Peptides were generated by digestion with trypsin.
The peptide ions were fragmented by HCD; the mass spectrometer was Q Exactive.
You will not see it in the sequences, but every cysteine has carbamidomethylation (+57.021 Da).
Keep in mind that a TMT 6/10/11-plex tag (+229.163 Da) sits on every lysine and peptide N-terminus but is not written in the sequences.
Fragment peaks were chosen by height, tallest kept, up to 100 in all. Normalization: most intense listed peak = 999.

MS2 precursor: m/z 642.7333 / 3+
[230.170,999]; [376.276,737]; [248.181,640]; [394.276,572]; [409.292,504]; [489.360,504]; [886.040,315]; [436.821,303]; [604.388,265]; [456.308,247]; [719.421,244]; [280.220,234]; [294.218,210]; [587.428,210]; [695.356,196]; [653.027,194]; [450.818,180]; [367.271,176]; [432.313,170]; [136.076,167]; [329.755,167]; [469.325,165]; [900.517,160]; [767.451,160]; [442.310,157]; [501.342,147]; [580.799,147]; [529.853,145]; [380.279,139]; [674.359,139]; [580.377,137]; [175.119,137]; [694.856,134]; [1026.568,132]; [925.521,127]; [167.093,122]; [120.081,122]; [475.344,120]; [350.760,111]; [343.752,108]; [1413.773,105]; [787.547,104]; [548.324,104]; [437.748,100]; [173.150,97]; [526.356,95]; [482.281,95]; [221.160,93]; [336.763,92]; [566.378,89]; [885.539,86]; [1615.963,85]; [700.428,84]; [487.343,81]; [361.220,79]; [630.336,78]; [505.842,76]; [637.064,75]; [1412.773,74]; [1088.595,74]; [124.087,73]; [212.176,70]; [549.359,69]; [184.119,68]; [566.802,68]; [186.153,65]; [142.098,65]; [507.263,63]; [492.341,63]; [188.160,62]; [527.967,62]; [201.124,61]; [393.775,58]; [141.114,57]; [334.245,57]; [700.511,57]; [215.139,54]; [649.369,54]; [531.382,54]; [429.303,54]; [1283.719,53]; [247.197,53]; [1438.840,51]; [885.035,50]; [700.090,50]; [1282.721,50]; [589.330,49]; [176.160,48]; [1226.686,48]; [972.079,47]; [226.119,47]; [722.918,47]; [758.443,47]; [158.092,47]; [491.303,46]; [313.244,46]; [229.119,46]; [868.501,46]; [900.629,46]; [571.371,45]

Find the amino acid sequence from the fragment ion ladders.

The uncharged mass of the precursor at m/z 642.7333 (3+) is 1925.178 Da.

Start at 19.018 (water plus a proton) and follow the y series from the C-terminus:
y1 376.276: +357.258 = K(+229.16)
y2 489.360: +113.084 = L/I
y3 604.388: +115.028 = D
y4 767.451: +163.063 = Y
y5 868.501: +101.050 = T
y6 925.521: +57.020 = G
y7 1026.568: +101.047 = T
y9 1226.686: +200.118 = perhaps L/I + S, or T + V (order unknown)
Between the last y ion and the whole peptide (MH+): 699.50 = perhaps K(+229.16) + L/I, after taking off the terminal +229.16 (order unknown)

b fragments, read from the N-terminus, starting with one proton (1.007):
b1 587.428: +586.421 = K(+229.16) with the terminal +229.16
b2 700.511: +113.083 = L/I
b3 787.547: +87.036 = S
b4 900.629: +113.082 = L/I

The peptide matched here is KLSITGTYDLK; its mass is calculated as 1925.181 Da. These steps cannot tell L from I.

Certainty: 99%
Interpreted peaks: 230.170 -> intact tag, 376.276 -> y1, 394.276 -> b3²⁺, 489.360 -> y2, 604.388 -> y3, 719.421 -> b9²⁺, 294.218 -> b1²⁺, 587.428 -> b1, 450.818 -> b4²⁺, 136.076 -> immonium Y, 767.451 -> y4, 501.342 -> b5²⁺, 529.853 -> b6²⁺, 580.377 -> b7²⁺, 1026.568 -> y7, 925.521 -> y6, 350.760 -> b2²⁺, 787.547 -> b3, 637.064 -> p-NH3³⁺, 492.341 -> b5-H2O²⁺, 700.511 -> b2, 1226.686 -> y9, 868.501 -> y5, 900.629 -> b4, 571.371 -> b7-H2O²⁺